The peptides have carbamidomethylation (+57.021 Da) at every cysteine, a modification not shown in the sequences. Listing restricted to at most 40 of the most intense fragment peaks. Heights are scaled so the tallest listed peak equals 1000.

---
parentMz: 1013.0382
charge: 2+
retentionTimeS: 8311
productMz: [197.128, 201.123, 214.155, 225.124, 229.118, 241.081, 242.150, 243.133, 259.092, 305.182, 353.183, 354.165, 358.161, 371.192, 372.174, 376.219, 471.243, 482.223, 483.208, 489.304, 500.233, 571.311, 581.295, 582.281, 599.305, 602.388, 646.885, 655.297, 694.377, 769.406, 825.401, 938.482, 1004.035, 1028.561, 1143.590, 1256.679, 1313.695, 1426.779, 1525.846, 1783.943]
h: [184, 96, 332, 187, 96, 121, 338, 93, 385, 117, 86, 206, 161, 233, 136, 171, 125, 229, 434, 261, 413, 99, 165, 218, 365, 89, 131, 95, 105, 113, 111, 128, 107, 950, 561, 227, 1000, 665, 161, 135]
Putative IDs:
1) QIEEVLGLDPEEAILASAK 99%
PTMs: none; Formula: C89H149N21O32; Precursor error: -2.9 ppm; Intensity explained: 93%; Taxon: Aquifex aeolicus; Residues the ladder does not order: Q1-I2, P10-A13, S17-K19
Peak identities: 201.123 y2-NH3 | 214.155 a2 | 225.124 b2-NH3 | 229.118 EV internal | 241.081 EE-H2O internal | 242.150 b2 | 243.133 IE internal | 259.092 EE internal | 305.182 y3 | 353.183 b3-H2O | 354.165 b3-NH3 | 358.161 EEV internal | 371.192 b3 | 372.174 IEE internal | 376.219 y4 | 471.243 IEEV internal | 482.223 b4-H2O | 483.208 b4-NH3 | 489.304 y5 | 500.233 b4 | 571.311 a5 | 581.295 b5-H2O | 582.281 b5-NH3 | 599.305 b5 | 602.388 y6 | 694.377 b6-H2O | 769.406 b7 | 1004.035 prec-H2O(2+) | 1028.561 y10 | 1143.590 y11 | 1256.679 y12 | 1313.695 y13 | 1426.779 y14 | 1525.846 y15 | 1783.943 y17

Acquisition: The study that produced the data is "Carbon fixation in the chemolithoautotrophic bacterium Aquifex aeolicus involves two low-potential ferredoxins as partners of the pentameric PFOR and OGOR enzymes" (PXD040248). Biological source: Aquifex aeolicus. Recorded for this sample: strain: VF5; material: cells; medium: SME mineral medium with thiosulfate under H2/CO2; time: late exponential phase; extract: total protein extract (5% SDS), S-Trap digestion. The proteins were cleaved with trypsin. Run on Q Exactive, fragmented with HCD.